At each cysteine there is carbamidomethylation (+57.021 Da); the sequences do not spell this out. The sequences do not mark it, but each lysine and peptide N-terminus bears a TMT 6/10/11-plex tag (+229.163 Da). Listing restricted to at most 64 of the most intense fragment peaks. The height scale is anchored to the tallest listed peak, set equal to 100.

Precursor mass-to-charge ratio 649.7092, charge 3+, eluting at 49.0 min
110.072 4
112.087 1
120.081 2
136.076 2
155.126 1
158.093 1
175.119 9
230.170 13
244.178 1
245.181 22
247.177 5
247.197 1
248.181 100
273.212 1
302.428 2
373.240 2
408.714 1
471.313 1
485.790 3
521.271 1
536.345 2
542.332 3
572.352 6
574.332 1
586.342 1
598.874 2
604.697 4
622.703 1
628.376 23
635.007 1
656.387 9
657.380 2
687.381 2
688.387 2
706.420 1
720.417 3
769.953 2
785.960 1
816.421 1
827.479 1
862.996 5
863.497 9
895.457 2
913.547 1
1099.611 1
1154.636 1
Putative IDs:
  M[Oxidation]NKGELIDQVAVR [fairly confident, 90%]
PTMs: oxidation on M1; Elemental formula: C78[13C]8H149N21[15N]2O25S; Precursor error: +1.7 ppm; Matched intensity: 24%; Backbone bonds with an ion: 7 of 12; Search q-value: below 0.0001; Precursor neutral mass: 1946.106 Da; Order not fixed by the main ion series: N2-K3, G4-E5, Q9-V12
Identified fragments:
175.119 → y1
572.352 → y5
687.381 → y6
913.547 → y8
1099.611 → y10
785.960 → y12^2
574.332 → b6^2
688.387 → b8^2
158.093 → y1-NH3
628.376 → parent-CH4SO^3
112.087 → immonium R-NH3
230.170 → tag ion

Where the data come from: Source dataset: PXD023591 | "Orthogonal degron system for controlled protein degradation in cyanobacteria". The sample was taken from Synechococcus elongatus PCC 7942 = FACHB-805. Digestion was done with trypsin.